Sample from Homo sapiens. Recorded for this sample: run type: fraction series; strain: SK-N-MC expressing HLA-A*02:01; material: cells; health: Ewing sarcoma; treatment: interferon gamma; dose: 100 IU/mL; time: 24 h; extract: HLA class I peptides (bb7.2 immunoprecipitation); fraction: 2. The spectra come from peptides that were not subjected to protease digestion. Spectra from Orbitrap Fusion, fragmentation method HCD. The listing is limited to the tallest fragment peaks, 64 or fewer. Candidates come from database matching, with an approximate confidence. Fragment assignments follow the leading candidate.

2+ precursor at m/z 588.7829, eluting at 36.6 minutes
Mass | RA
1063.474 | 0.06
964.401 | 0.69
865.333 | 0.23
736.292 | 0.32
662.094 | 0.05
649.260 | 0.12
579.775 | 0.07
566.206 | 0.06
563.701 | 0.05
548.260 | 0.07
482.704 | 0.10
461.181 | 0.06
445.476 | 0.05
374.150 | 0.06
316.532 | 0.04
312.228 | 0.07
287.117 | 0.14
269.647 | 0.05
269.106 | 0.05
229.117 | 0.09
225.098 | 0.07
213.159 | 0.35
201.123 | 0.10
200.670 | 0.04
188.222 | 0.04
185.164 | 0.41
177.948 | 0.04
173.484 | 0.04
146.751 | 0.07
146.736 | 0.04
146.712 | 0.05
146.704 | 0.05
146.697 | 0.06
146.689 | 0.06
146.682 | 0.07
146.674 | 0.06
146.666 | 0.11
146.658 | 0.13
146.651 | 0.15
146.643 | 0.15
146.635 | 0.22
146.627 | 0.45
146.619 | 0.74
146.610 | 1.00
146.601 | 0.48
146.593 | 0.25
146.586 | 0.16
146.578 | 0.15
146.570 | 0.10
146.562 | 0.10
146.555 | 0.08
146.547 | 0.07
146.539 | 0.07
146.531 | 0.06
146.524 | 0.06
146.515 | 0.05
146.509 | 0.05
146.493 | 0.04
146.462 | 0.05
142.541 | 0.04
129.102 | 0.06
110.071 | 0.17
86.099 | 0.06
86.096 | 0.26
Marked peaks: y2 = 287.117, y3 = 374.150, y4 = 461.181, y6 = 649.260, y7 = 736.292, y8 = 865.333, y9 = 964.401, y9^2 = 482.704, y10 = 1063.474, b2 = 213.159, b3 = 312.228, y2-H2O = 269.106, a2 = 185.164, precursor-H2O^2 = 579.775, L/I immonium = 86.096, H immonium = 110.071
Best match: LVVESSTSSHM
Certainty: almost certain, 99%
Elemental formula: C48H81N13O19S
Calculated mass: 1175.5492 Da
Intensity explained: 34%
Cleavages seen: 8 of 10
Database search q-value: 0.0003
Source protein: Rapamycin-insensitive companion of mTOR (RICTOR, Q6R327)
Species: Homo sapiens
Measured neutral mass: 1175.551 Da